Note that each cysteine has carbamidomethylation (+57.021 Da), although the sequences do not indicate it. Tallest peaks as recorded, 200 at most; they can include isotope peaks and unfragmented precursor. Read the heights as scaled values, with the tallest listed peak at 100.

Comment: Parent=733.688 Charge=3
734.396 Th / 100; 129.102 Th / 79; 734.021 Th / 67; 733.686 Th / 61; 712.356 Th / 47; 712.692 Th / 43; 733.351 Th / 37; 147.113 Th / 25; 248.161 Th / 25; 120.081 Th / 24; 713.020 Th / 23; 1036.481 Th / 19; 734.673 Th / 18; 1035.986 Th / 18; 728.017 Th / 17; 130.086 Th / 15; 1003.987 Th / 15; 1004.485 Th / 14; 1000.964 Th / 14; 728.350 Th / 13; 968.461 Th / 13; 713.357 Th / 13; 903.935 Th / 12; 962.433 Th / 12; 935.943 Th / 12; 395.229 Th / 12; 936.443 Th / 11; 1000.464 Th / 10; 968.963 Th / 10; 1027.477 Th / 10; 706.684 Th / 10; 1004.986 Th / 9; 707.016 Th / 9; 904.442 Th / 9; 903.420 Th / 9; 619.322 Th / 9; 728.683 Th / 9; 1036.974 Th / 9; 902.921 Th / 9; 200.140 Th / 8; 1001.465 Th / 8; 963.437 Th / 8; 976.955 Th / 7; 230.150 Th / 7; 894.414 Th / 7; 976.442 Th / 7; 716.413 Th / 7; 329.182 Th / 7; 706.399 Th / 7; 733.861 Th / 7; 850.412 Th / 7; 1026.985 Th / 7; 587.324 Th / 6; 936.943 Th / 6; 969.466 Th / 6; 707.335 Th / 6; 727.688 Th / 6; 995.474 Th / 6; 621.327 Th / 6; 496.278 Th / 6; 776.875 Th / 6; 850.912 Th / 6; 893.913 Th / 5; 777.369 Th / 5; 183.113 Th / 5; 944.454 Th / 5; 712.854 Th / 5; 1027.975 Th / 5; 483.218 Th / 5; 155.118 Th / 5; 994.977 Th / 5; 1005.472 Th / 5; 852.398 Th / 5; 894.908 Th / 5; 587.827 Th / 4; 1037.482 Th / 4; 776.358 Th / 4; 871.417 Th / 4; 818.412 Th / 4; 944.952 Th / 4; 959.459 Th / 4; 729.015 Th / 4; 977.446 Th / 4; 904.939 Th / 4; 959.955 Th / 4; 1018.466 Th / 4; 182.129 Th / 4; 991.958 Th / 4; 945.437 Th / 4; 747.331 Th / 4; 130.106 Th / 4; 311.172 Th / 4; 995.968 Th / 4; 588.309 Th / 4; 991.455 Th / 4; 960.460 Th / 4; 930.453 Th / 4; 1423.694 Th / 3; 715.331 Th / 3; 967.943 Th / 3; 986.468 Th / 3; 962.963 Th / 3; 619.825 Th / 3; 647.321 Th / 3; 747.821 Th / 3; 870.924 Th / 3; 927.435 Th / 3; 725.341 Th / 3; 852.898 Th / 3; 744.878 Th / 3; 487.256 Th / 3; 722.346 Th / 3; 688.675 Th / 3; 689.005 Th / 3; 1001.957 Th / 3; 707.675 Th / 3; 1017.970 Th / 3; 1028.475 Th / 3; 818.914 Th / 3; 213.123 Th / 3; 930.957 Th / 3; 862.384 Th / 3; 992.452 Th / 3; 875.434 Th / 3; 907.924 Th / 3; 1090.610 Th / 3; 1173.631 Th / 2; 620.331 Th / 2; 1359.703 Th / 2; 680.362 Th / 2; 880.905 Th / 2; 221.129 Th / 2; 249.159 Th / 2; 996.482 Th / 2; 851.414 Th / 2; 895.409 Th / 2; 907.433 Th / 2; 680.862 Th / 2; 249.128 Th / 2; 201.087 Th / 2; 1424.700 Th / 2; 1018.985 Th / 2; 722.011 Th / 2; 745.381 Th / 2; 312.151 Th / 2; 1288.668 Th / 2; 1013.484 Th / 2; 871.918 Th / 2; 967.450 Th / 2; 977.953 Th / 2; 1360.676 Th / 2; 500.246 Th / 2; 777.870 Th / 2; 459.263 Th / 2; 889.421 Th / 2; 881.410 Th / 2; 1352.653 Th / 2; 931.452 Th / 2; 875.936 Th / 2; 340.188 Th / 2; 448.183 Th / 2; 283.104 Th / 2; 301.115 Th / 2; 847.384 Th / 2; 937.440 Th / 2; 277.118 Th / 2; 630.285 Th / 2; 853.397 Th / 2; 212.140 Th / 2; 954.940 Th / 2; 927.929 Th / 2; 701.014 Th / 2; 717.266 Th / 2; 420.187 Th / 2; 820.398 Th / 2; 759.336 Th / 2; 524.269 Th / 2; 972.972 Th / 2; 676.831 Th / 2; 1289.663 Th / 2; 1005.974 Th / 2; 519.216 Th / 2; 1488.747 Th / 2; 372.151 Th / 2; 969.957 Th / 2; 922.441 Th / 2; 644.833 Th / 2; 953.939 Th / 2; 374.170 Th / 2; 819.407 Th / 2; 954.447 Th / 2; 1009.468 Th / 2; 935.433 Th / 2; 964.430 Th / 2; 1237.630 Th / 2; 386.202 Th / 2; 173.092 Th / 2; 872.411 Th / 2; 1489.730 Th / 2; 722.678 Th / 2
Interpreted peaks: 129.102: y1-18, 734.021: p^3+i, 733.686: p^3, 712.356: y12^2, 147.113: y1, 248.161: y2, 120.081: F immonium, 1036.481: y18^2+i, 1035.986: y18^2, 728.017: p-17^3, 130.086: y1-17, 1003.987: y18-64^2, 1004.485: y18-64^2+i, 1000.964: y17^2+i, 728.350: p-17^3+i, 968.461: y17-64^2, 962.433: b9, 935.943: y16^2, 395.229: y3, 936.443: y16^2+i, 1000.464: y17^2, 968.963: y17-64^2+i, 1027.477: y18-17^2, 1004.986: y18-64^2+2i, 903.420: b16^2+i, 619.322: y10^2, 728.683: p-17^3+2i, 1036.974: y18^2+2i, 902.921: b16^2, 200.140: b2, 1001.465: y17^2+2i, 963.437: b9+i, 230.150: y2-18, 894.414: b16-17^2, 976.442: b17^2, 329.182: b3, 850.412: y14^2, 1026.985: b18^2, 587.324: y10-64^2, 936.943: y16^2+2i, 969.466: y17-64^2+2i, 727.688: p-18^3, 496.278: y4, 776.875: y13^2, 850.912: y14^2+i, 893.913: b16-18^2, 183.113: b2-17, 712.854: y12^2+i, 1027.975: y18-17^2+i, 483.218: b5-17, 852.398: b15^2, 894.908: b16-17^2+i, 587.827: y10-64^2+i, 1037.482: y18^2+3i, 776.358: b7, 818.412: y14-64^2, 729.015: p-17^3+3i, 1018.466: b18-17^2, 182.129: b2-18, 991.958: y17-18^2+i, 747.331: b13^2, 130.106: y1-18+i, 311.172: b3-18, 991.455: y17-18^2, 1423.694: y12, 967.943: b17-17^2, 619.825: y10^2+i, 647.321: b6, 927.435: y16-17^2, 852.898: b15^2+i, 744.878: y13-64^2, 1017.970: b18-18^2, 1028.475: y18-17^2+2i, 818.914: y14-64^2+i, 992.452: y17-18^2+2i, 875.434: y15-64^2, 1090.610: y9, 1173.631: y10-64, 620.331: y10^2+2i, 1359.703: y12-64, 851.414: y14^2+2i, 895.409: b16-17^2+2i, 907.433: y15^2, 201.087: AE internal, 1424.700: y12+i, 745.381: y13-64^2+i, 312.151: b3-17, 1288.668: y11-64, 967.450: b17-18^2, 500.246: b5, 459.263: PLTF internal, 1352.653: y11, 875.936: y15-64^2+i, 448.183: EGNF internal, 283.104: EGN-18 internal, 301.115: EGN internal, 847.384: b8, 937.440: y16^2+3i, 277.118: FE internal, 630.285: b6-17, 853.397: b15^2+2i, 927.929: y16-17^2+i, 759.336: b7-17, 676.831: y11^2, 1289.663: y11-64+i, 1488.747: y13-64, 372.151: AEGN internal, 644.833: y11-64^2, 1237.630: y10, 386.202: b4, 173.092: AE-28 internal
Putative peptide: KAEGNFEADM(+15.99)NNRPLTFTK
Probability: 99%
Competing matches: nothing close
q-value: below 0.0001
Observed mass: 2198.042 Da

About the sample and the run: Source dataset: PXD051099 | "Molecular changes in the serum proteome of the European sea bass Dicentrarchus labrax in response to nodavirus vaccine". Source organism: Dicentrarchus labrax. Conditions of this sample: material: blood serum. The protease here was trypsin. Data acquired on Orbitrap Exploris 480.